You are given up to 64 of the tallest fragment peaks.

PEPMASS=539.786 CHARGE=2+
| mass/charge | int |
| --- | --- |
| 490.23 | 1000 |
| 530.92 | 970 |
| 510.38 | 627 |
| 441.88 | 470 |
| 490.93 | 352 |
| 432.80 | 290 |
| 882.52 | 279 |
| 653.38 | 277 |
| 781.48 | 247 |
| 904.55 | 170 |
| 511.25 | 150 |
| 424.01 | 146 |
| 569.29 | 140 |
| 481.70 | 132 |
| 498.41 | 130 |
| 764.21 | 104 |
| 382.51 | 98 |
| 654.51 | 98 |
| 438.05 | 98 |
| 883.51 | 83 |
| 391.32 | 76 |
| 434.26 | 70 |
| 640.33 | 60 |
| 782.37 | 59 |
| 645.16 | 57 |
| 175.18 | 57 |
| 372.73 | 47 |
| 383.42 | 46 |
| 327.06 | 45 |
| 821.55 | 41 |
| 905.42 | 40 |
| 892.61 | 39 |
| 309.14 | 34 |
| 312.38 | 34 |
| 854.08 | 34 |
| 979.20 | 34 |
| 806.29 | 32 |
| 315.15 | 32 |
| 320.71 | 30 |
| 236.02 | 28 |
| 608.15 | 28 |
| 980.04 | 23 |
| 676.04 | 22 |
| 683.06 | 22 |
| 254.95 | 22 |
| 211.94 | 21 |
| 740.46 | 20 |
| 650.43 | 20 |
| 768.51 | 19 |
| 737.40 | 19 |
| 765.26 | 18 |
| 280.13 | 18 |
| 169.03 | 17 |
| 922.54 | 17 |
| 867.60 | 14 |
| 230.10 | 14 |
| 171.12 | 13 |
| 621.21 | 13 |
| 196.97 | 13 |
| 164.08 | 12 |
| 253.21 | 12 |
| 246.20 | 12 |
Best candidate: VPTQE(me)PTHR
Certainty: probable
Modified residues: methylation on E5
Molecular formula: C46H75N15O15
Calculated mass: 1077.5567 Da
Cleavages seen: 7 of 8
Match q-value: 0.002
Protein match: KN motif and ankyrin repeat domain-containing protein 2 (KANK2, Q63ZY3)
Location: 447-455
Explained peaks: y8++ (490.23); precursor-H2O++ (530.92); y4 (510.38); y7++ (441.88); y7-H2O++ (432.80); y7 (882.52); y5 (653.38); y6 (781.48); b8 (904.55); y4 isotope (511.25); b5 (569.29); y6-H2O++ (382.51); y5 isotope (654.51); y7 isotope (883.51); y6++ (391.32); y6 isotope (782.37); y1 (175.18); b8 isotope (905.42); y2 (312.38)

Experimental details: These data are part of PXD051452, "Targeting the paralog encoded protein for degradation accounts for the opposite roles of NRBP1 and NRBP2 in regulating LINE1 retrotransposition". The biological material was derived from Homo sapiens. The sample: strain: MCF-7; material: cells; extract: immunoprecipitate, in-gel trypsin digest. Digestion protease: trypsin. Fragment tolerance: 0.5 m/z.